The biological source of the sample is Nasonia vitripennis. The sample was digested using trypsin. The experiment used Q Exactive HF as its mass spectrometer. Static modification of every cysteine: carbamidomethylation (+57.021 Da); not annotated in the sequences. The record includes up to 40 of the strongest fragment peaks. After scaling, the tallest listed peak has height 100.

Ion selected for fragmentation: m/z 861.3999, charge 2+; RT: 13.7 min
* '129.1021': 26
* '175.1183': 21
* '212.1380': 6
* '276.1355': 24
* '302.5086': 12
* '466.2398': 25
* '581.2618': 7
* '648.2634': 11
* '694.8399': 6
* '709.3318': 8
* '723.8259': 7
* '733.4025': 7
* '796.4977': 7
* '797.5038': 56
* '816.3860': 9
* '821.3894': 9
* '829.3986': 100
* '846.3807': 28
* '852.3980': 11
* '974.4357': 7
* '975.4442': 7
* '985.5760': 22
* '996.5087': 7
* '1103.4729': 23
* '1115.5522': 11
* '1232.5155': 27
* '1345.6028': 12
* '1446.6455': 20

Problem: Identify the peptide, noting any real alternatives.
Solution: M(+15.99)KTLEEQHQDYQR
Est. probability: 0.99

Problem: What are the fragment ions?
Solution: y1 at 175.1183, b2-CH4SO at 212.1380, b2 at 276.1355, y3 at 466.2398, y4 at 581.2618, y5 at 709.3318, y11++ at 723.8259, p-CH4SO++ at 829.3986, y6 at 846.3807, p-H2O++ at 852.3980, y7 at 974.4357, y7 isotope at 975.4442, y8 at 1103.4729, y9 at 1232.5155, y10 at 1345.6028, y11 at 1446.6455

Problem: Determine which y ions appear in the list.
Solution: y1, y3, y4, y5, y6, y7, y8, y9, y10 and y11.

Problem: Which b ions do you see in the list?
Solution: b2.